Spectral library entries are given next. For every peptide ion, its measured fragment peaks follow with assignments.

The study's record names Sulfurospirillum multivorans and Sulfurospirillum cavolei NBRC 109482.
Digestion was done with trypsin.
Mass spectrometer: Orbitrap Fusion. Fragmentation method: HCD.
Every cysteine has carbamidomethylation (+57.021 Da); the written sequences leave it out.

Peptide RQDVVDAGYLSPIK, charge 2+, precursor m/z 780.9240
129.10|23% <y(1)-H2O+>
130.09|15% <y(1)-NH3+>
136.08|26% <imm Y>
147.11|42% <y(1)+>
157.11|7%
175.12|4%
183.15|24% <internal PI-CO>
185.09|4% <internal SP>
201.12|4% <internal LS>
211.14|19% <internal PI>
260.20|9% <y(2)+>
285.17|5% <b(2)+>
298.18|6% <internal LSP>
310.14|3%
328.15|13%
339.24|5% <y(3)-H2O+>
357.25|100% <y(3)+>
391.23|4%
399.19|9%
400.19|31% <b(3)+>
421.21|6% <b(8)++>
426.27|5% <y(4)-H2O+>
444.28|42% <y(4)+>
459.26|8%
488.75|4%
499.26|6% <b(4)+>
502.74|10% <b(9)++>
557.37|9% <y(5)+>
559.29|4% <b(10)++>
593.80|7% <b(11)-H2O++>
598.33|8% <b(5)+>
602.80|7% <b(11)++>
644.37|4%
696.33|4% <b(6)-NH3+>
713.36|55% <b(6)+>
715.41|4%
731.34|3%
765.92|3%
767.39|3%
771.92|22% <prec-H2O++>
772.42|30% <prec-NH3++>
777.45|4% <y(7)+>
784.40|9% <b(7)+>
786.45|4%
841.42|31% <b(8)+>
848.49|30% <y(8)+>
887.50|6%
963.52|5% <y(9)+>
976.49|8% <a(9)+>
1004.48|39% <b(9)+>
1034.57|5%
1062.59|4% <y(10)+>
1089.57|17% <a(10)+>
1117.56|34% <b(10)+>
1159.58|5%
1160.60|3%
1161.66|11% <y(11)+>
1174.59|4%
1176.60|14% <a(11)+>
1186.59|28% <b(11)-H2O+>
1204.60|72% <b(11)+>
1386.74|8% <y(13)-H2O+>
1404.74|3% <y(13)+>
1414.73|13% <b(13)+>
Conf.: secure, 99%

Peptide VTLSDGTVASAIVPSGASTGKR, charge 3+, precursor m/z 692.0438
128.11|5%
129.10|4%
136.08|4%
173.13|15% <a(2)+>
175.12|3% <y(1)+>
183.11|8% <b(2)-H2O+>
187.14|4% <internal TL-CO>
201.12|16% <b(2)+>
215.14|2% <internal TL>
240.13|2%
272.16|2% <internal TVA>
296.20|8% <b(3)-H2O+>
329.18|2% <internal GTVA>
343.12|2%
343.20|2% <internal ASAI>
355.16|2%
383.24|3%
430.73|27% <y(9)++>
442.19|3%
442.27|3%
456.21|2%
457.24|4%
480.27|4% <y(10)++>
492.75|4%
513.23|3%
548.32|3% <y(5)+>
555.28|2% <b(6)-H2O+>
583.36|2%
615.84|2% <y(13)++>
638.32|2%
651.36|2% <y(14)++>
656.33|3% <b(7)-H2O+>
671.30|2%
674.34|2% <b(7)+>
676.37|6% <y(7)+>
686.35|2%
689.31|2%
700.90|2% <y(15)++>
746.42|3%
755.39|2% <b(8)-H2O+>
763.41|9% <y(8)+>
779.93|3% <y(17)++>
784.38|4%
802.40|3%
837.45|3% <y(18)++>
842.45|2% <y(9)-H2O+>
844.44|3% <b(9)+>
860.46|100% <y(9)+>
874.48|2%
880.96|9% <y(19)++>
895.45|2%
897.47|2%
913.46|3% <b(10)-H2O+>
937.50|6% <y(20)++>
959.53|21% <y(10)+>
966.49|2%
984.50|5% <b(11)-H2O+>
988.03|2% <y(21)++>
989.51|3%
1002.51|2% <b(11)+>
1072.61|10% <y(11)+>
1143.65|5% <y(12)+>
1230.68|8% <y(13)+>
1301.72|6% <y(14)+>
Conf.: secure, 99%